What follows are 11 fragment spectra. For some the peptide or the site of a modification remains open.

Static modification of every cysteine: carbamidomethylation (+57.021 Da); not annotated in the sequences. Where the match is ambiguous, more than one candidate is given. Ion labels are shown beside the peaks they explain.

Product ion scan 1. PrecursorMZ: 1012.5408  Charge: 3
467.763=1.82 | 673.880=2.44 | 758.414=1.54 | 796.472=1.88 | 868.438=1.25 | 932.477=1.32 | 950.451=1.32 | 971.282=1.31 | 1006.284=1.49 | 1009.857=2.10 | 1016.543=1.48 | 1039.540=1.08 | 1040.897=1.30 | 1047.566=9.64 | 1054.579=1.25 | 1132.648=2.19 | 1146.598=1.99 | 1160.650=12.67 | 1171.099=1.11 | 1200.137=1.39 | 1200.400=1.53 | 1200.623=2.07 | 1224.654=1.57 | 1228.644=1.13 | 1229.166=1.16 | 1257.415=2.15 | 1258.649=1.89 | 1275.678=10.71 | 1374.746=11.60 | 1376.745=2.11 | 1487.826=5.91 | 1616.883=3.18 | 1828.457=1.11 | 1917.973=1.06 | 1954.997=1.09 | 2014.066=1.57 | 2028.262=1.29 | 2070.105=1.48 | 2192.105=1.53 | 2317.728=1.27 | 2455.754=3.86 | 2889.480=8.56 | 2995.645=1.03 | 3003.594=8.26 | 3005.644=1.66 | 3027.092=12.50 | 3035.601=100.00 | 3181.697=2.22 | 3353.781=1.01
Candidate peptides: no peptide assigned
Measured neutral mass: 3034.601 Da

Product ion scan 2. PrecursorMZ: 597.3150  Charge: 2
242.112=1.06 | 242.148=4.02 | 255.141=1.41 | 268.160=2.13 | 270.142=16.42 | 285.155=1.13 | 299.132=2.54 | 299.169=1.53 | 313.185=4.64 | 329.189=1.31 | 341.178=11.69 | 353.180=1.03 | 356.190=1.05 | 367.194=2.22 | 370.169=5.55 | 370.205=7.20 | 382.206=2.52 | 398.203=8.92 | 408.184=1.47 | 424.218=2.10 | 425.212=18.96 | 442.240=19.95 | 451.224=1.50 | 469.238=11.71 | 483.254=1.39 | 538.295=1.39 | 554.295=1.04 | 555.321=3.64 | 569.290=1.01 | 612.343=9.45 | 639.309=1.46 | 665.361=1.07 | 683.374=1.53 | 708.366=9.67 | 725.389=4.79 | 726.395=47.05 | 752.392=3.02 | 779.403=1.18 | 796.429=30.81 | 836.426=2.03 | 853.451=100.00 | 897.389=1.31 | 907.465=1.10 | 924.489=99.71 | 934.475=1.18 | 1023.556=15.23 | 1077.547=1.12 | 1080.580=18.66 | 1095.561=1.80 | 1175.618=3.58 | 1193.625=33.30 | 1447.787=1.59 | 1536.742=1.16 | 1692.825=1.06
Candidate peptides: unassigned
Measured neutral mass: 1192.615 Da

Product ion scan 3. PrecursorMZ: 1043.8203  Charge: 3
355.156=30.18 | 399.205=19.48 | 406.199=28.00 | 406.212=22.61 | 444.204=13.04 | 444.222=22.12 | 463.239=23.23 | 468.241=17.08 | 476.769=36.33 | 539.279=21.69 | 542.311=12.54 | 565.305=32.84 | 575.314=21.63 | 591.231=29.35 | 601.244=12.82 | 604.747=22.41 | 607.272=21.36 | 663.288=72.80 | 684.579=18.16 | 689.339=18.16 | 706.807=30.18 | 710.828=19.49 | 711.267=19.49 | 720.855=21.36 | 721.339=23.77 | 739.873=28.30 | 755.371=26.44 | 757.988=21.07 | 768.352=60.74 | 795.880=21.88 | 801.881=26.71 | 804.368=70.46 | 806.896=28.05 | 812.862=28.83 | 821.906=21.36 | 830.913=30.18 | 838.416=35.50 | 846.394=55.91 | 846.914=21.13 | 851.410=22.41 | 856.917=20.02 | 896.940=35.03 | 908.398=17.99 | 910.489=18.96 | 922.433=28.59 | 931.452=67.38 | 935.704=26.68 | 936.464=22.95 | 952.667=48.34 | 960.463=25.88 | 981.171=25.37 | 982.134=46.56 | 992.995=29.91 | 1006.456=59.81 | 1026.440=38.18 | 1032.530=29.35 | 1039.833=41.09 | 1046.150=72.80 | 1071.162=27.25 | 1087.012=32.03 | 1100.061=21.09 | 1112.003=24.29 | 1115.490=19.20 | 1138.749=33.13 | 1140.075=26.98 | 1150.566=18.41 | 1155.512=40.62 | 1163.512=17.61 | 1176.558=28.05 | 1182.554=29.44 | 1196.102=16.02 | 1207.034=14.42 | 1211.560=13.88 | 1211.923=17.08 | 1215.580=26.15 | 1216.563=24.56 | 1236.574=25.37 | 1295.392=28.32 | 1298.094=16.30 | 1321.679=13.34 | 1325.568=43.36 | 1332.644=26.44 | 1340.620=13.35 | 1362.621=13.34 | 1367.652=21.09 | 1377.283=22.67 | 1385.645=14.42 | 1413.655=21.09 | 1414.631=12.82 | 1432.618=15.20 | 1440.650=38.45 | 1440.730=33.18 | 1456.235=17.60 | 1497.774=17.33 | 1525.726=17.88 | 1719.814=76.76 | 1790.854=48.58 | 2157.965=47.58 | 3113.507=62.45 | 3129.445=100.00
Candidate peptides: unknown
Measured neutral mass: 3128.439 Da

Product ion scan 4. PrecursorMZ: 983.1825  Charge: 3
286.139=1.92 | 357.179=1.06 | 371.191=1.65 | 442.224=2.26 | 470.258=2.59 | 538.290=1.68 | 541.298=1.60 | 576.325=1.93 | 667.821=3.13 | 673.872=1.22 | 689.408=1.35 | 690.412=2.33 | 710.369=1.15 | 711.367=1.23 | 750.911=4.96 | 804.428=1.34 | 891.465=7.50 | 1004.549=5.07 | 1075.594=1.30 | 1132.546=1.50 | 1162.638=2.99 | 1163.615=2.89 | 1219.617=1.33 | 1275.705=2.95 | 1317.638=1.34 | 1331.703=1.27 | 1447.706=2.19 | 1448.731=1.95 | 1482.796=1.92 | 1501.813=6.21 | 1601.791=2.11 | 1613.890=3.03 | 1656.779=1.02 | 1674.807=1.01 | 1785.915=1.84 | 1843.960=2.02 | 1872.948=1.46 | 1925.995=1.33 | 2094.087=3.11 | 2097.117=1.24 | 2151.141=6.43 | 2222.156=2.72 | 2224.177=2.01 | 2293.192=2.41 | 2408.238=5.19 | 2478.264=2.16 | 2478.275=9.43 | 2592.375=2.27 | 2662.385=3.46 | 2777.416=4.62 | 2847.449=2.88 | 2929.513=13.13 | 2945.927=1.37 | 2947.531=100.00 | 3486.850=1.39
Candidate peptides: not identified
Measured neutral mass: 2946.526 Da

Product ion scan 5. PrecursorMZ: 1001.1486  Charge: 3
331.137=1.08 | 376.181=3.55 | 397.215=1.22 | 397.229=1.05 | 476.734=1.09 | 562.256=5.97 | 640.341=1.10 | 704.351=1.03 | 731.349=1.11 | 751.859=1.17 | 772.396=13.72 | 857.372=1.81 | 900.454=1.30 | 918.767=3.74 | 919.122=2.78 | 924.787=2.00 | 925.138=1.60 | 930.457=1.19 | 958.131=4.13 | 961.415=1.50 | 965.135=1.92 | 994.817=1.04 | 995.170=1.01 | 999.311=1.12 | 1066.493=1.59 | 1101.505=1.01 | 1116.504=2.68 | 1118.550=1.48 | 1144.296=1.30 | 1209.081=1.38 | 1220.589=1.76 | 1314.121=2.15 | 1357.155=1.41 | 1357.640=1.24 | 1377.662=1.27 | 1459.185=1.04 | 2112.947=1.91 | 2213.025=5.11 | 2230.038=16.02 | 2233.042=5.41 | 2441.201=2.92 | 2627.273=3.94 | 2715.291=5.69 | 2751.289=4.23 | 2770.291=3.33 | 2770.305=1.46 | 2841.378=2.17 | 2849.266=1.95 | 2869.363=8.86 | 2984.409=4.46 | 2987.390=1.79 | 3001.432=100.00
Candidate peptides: none found
Measured neutral mass: 3000.424 Da

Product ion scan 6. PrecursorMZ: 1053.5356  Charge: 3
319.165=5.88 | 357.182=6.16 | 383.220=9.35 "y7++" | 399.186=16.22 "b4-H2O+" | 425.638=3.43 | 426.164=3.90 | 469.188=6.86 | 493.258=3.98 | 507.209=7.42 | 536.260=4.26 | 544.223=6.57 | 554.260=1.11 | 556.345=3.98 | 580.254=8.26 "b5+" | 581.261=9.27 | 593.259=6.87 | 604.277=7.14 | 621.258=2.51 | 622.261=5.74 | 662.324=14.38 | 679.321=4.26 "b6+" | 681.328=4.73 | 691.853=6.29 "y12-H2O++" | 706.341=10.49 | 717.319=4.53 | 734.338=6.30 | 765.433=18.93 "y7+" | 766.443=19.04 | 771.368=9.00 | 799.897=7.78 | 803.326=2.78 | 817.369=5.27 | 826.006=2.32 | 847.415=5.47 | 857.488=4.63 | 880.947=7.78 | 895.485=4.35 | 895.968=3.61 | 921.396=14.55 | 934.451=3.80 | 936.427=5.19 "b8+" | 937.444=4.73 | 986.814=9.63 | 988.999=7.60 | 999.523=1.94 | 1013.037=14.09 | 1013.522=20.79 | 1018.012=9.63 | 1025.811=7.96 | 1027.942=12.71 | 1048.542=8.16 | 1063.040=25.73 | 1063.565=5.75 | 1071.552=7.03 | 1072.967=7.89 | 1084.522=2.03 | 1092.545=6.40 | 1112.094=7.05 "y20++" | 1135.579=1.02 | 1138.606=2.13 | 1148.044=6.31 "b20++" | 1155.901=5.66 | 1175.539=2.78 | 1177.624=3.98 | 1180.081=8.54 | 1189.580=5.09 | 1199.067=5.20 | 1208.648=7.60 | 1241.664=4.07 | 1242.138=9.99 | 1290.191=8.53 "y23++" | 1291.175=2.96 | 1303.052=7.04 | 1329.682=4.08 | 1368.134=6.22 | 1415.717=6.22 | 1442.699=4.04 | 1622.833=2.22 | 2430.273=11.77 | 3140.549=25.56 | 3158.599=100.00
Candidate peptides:
1) TVESYVQEVVGQDKPVFMEEVPLAHTAR, probability 55%
Measured neutral mass: 3157.585 Da

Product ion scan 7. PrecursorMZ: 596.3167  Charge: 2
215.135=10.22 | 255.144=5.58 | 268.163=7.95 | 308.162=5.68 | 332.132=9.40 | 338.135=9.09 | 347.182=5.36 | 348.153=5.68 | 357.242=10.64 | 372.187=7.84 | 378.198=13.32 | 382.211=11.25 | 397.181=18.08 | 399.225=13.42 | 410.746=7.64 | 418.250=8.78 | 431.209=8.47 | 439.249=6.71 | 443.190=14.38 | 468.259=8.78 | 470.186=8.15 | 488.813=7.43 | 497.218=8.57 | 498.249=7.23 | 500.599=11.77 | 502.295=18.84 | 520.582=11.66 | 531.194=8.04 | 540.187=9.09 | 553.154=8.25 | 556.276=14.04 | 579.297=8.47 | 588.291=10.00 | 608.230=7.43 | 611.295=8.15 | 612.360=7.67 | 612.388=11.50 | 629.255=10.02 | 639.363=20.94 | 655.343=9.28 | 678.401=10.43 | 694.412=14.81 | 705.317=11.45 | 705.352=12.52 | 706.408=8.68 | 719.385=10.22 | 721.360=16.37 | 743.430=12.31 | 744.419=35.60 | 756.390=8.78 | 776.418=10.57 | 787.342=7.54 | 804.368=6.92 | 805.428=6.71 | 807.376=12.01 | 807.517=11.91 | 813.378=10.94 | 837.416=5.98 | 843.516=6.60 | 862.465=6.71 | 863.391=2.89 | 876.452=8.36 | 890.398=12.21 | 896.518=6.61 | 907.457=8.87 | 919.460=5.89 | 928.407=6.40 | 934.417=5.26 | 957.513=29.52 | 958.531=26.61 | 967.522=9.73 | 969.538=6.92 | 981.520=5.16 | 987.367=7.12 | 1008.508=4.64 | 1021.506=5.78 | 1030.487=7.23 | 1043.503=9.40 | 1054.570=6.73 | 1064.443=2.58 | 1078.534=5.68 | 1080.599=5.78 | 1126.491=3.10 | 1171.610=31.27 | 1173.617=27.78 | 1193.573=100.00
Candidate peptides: no peptide assigned
Measured neutral mass: 1190.619 Da

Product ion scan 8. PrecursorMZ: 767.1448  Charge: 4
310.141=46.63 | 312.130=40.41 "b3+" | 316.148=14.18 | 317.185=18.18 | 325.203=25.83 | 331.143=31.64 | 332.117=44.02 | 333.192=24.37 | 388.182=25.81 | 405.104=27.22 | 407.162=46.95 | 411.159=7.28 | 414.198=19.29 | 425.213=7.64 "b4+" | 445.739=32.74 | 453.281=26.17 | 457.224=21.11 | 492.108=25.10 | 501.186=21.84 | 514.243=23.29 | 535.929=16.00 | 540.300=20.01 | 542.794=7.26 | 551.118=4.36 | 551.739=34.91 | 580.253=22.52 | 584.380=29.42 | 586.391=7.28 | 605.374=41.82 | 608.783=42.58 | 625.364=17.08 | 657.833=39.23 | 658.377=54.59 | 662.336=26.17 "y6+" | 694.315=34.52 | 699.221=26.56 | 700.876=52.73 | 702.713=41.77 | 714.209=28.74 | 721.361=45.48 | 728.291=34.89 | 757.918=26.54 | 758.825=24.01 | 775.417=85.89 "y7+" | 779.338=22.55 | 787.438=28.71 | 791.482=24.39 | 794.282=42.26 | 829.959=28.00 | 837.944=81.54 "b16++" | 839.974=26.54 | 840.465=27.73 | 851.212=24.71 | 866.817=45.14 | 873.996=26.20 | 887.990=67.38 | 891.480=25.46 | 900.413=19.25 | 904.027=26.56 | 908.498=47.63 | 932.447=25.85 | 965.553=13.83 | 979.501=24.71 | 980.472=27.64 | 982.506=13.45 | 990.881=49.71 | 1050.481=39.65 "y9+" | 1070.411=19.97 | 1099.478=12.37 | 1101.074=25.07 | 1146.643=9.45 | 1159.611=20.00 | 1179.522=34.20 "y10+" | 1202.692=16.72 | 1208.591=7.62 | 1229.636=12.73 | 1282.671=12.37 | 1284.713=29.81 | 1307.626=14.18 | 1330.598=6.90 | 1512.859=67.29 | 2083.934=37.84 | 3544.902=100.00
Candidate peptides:
1) SSHLPSQIGALHGILYVLECDLLDDTAK, probability 90%
Matched intensity: 13%
Taxon: Mus musculus
Measured neutral mass: 3064.550 Da

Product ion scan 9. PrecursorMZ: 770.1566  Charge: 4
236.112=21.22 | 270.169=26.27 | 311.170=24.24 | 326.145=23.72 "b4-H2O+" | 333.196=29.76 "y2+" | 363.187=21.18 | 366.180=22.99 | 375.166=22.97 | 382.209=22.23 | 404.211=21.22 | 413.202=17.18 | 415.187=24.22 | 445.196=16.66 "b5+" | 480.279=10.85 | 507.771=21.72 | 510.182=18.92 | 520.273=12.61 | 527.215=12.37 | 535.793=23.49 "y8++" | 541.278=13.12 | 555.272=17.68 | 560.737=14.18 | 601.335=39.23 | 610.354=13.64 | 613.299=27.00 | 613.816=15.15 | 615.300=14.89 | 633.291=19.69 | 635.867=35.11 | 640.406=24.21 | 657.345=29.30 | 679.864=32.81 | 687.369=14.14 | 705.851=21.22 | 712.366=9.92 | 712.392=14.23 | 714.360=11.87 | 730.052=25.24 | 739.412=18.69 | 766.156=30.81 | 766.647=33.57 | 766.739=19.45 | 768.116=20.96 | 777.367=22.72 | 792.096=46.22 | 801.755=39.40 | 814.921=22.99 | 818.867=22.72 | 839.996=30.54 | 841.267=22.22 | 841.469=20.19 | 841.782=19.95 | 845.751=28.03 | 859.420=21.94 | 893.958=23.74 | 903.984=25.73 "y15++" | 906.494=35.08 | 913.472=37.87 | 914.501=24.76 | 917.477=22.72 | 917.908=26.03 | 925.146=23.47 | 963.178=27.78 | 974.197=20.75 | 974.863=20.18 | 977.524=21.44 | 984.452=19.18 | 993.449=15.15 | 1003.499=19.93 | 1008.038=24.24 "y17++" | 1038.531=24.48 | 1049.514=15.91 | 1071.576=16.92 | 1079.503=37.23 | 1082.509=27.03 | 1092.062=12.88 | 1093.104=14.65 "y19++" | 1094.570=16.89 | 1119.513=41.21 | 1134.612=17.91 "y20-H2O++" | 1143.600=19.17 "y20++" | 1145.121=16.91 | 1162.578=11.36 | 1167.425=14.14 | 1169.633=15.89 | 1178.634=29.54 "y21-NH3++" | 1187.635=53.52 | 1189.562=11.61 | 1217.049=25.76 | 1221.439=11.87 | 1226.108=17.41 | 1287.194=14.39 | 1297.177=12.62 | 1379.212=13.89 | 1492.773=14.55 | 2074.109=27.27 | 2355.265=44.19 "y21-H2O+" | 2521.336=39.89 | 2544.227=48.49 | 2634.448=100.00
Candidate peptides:
1) SAGQTLFSTIGAHGTLLQHSTWHTVIWK, probability 30%
Measured neutral mass: 3076.597 Da

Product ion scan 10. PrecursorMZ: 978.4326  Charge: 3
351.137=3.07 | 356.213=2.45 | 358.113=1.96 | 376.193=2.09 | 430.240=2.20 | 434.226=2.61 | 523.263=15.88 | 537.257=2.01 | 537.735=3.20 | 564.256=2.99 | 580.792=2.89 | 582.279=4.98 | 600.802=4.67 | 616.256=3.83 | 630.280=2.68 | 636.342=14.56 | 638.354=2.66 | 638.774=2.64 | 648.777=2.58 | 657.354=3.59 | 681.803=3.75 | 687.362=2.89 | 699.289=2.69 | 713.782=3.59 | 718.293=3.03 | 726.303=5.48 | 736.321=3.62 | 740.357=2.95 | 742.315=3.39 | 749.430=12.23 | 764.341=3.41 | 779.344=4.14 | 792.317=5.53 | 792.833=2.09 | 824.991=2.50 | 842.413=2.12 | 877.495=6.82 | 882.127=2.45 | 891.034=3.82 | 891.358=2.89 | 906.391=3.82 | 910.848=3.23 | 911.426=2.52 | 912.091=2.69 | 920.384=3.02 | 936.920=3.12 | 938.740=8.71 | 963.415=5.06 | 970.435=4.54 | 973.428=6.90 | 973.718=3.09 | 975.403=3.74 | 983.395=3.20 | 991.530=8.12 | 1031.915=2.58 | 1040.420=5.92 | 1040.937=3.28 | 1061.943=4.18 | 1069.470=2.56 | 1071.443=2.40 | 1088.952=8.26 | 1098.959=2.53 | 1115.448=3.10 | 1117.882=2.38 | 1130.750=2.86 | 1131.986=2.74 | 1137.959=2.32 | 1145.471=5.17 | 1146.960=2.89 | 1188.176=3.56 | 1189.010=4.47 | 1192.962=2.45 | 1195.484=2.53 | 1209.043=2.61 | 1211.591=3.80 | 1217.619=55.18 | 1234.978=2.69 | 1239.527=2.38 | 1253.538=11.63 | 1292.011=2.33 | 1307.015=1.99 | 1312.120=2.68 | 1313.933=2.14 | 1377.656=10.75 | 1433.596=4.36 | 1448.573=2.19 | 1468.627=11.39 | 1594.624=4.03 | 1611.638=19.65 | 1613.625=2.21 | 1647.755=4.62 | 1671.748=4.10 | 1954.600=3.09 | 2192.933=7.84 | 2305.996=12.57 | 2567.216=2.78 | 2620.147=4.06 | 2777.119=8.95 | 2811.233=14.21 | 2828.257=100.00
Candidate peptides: none found
Measured neutral mass: 2932.276 Da

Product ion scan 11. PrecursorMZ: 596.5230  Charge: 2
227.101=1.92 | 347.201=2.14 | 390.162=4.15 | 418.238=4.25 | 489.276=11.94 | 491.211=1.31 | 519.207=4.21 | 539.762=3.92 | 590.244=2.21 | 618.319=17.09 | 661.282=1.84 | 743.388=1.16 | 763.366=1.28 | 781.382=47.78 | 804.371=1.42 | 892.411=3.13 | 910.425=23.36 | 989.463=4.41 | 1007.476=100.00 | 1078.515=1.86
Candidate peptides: none found
Measured neutral mass: 1191.031 Da

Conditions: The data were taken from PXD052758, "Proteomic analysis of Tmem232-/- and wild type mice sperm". Sample from Mus musculus. Digestion protease: trypsin. Analysis was carried out on timsTOF Pro. Peaks come from MaxQuant's processed lists, in which most multiply charged fragments are given as 1+.